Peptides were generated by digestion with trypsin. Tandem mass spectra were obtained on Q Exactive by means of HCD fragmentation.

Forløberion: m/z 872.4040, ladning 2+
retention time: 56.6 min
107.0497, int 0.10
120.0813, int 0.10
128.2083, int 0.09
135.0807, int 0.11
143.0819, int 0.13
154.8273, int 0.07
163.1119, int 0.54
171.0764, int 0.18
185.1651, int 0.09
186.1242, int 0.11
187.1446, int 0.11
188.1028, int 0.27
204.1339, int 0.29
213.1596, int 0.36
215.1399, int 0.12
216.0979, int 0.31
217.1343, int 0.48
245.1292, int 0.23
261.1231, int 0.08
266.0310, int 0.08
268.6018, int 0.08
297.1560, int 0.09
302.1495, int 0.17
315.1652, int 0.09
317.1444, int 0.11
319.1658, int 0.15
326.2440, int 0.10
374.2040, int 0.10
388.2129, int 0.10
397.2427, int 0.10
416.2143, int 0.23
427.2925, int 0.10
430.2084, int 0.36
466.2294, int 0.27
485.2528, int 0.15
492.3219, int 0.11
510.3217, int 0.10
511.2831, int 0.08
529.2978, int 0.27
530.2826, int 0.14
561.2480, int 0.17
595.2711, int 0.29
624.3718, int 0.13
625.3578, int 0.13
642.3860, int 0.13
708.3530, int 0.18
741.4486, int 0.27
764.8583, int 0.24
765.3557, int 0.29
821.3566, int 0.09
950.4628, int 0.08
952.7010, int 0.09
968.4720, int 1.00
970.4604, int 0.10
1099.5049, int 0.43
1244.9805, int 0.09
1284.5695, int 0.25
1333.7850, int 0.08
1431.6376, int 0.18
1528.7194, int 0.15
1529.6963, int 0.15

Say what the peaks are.
204.1339 (y2 +GK) | 319.1658 (y3 +D) | 466.2294 (y4 +F) | 595.2711 (y5 +E) | 708.3530 (y6 +I) | 968.4720 (y8 +PY) | 1099.5049 (y9 +M) | 1431.6376 (y12 +FGQ) | 1528.7194 (y13 +P) | 764.8583 (y13^2) | 216.0979 (b2 +NT) | 186.1242 (y2-H2O) | 950.4628 (y8-H2O) | 188.1028 (a2) | 302.1495 (PFG internal) | 374.2040 (PYI internal) | 430.2084 (PFGQ internal) | 561.2480 (PFGQM internal) | 120.0813 (imm(F)) | 765.3557 (y13^2 M+1)

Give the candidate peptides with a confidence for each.
NTPFGQMPYIEFDGK
Confidence: firm, 99%